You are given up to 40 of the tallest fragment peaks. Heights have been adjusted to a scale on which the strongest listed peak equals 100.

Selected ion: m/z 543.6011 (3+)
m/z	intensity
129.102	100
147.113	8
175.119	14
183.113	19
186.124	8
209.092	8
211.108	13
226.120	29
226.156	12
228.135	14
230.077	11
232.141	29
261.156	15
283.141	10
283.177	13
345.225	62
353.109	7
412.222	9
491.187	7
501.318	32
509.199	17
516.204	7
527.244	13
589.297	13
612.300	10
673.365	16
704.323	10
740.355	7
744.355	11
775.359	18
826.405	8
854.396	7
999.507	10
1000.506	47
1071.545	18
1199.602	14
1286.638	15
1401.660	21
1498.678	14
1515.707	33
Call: LNDSQAPKADAQQ[+0.9840]NK, probability 55%; LNDSQAPKADAQ[+0.9840]QNK, probability 40%
Localization is not certain.
Protein match: Immunoglobulin G-binding protein A (spa, P38507)
Protein positions: 85-99
Protein's organism: Staphylococcus aureus
Observed mass: 1627.781 Da
Marked peaks for the leading candidate: 129.102 (y1-H2O+) | 1000.506 (y9+) | 1515.707 (y14+) | 1401.660 (y13+) | 1071.545 (y10+) | 775.359 (y7+) | 261.156 (y2+) | 1286.638 (y12+) | 1498.678 (y14-NH3+) | 1199.602 (y11+) | 228.135 (b2+) | 589.297 (y5+) | 211.108 (b2-NH3+) | 704.323 (y6+) | 412.222 (int. PKAD) | 147.113 (y1+)

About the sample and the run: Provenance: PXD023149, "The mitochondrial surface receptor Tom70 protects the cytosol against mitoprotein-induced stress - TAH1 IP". Organism: Saccharomyces cerevisiae. Experimental condition: material: cell lysate; extract: GFP-Trap immunoprecipitate. The proteins were cleaved with trypsin. Instrument | Q Exactive HF. Multiply charged fragments may be listed at their singly charged m/z, since the data were charge-deconvoluted.